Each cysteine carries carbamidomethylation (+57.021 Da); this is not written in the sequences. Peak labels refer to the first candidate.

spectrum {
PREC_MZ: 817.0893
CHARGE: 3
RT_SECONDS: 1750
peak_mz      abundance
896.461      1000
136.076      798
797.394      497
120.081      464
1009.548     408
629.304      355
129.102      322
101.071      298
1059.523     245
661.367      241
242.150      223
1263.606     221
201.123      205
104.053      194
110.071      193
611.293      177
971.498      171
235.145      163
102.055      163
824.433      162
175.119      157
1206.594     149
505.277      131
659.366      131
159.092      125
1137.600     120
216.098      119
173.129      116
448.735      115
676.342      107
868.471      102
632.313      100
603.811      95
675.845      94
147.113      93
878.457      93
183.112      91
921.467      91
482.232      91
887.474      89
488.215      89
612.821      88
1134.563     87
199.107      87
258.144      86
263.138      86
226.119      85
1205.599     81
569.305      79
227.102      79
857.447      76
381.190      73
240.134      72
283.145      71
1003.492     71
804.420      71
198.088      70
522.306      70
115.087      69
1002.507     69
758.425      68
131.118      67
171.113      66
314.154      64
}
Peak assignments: E immonium at 102.055; H immonium at 110.071; F immonium at 120.081; Y immonium at 136.076; y(1) at 175.119; int LGS-H2O at 240.134; int LGS at 258.144; y(4)-NH3 at 505.277; y(4) at 522.306; y(11) 2+ at 632.313; y(5) at 659.366; y(6) at 758.425; y(7) at 887.474; y(8) at 1002.507; y(9) at 1059.523; y(10) at 1206.594; y(11) at 1263.606
Candidate sequences: {"VSLDKCLLGSLGFGDEVHAYLR": "90%"}
Elemental formula: C109H173N29O33S
Calculated monoisotopic mass: 2448.2471 Da
Error: -0.4 ppm
Bond coverage: 9 of 21
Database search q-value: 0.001
Neutral mass: 2448.246 Da
Order taken from the database: V1-L11, A19-L21

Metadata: Protein digestion was performed with trypsin. The experiment used Orbitrap Exploris 480 as its mass spectrometer.